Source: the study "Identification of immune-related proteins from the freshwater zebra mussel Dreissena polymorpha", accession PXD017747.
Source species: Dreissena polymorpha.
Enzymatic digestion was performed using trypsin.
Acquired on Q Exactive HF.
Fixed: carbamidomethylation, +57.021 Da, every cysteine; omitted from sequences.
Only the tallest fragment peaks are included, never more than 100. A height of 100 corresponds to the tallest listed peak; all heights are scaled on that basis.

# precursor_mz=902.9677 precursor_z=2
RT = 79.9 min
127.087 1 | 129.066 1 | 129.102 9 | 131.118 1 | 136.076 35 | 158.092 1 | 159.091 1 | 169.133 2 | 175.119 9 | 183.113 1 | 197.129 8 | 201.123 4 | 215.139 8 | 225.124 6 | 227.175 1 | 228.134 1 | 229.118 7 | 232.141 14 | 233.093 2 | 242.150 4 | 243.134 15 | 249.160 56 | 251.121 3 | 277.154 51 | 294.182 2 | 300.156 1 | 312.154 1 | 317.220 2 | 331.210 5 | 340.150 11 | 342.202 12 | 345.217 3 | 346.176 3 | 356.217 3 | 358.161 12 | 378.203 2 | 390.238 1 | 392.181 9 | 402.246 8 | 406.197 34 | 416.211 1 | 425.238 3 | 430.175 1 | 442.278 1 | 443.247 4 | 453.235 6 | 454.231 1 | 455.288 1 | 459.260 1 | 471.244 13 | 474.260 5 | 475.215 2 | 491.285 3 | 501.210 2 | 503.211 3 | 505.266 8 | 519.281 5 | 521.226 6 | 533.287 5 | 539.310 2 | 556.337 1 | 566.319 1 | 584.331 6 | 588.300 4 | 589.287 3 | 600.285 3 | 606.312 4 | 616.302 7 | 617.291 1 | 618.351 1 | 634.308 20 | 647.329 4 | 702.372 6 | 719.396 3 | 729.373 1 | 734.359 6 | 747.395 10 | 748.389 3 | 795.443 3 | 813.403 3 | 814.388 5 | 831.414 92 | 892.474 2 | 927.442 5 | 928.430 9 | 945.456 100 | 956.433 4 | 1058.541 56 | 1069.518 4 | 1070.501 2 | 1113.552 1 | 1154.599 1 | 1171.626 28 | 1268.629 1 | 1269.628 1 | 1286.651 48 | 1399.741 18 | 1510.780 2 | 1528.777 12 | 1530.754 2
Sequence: YLEIDLINPSNMAVGR
Chance of being right: 99%
Theoretical neutral mass: 1803.9189 Da | Mass error: +1.1 ppm | Share of listed intensity explained: 84% | Residues the ladder does not order: Y1-L2
Marked peaks:
- 136.076: imm. Y
- 158.092: y1-NH3
- 175.119: y1
- 201.123: ID-CO internal
- 215.139: LE-CO internal
- 225.124: LE-H2O internal
- 227.175: LI internal
- 228.134: IN internal
- 229.118: ID internal
- 232.141: y2
- 243.134: LE internal
- 249.160: a2
- 277.154: b2
- 331.210: y3
- 340.150: EID-H2O internal
- 342.202: IDL internal
- 356.217: LEI internal
- 358.161: EID internal
- 378.203: a3
- 402.246: y4
- 406.197: b3
- 416.211: y8^2
- 430.175: PSNM internal
- 455.288: IDLI internal
- 471.244: LEID internal
- 491.285: a4
- 501.210: PSNMA internal
- 519.281: b4
- 533.287: y5
- 600.285: PSNMAV internal
- 606.312: a5
- 616.302: b5-H2O
- 634.308: b5
- 647.329: y6
- 719.396: a6
- 734.359: y7
- 747.395: b6
- 813.403: y8-H2O
- 814.388: y8-NH3
- 831.414: y8
- 927.442: y9-H2O
- 928.430: y9-NH3
- 945.456: y9
- 1058.541: y10
- 1154.599: y11-NH3
- 1171.626: y11
- 1269.628: y12-NH3
- 1286.651: y12
- 1399.741: y13
- 1510.780: y14-H2O
- 1528.777: y14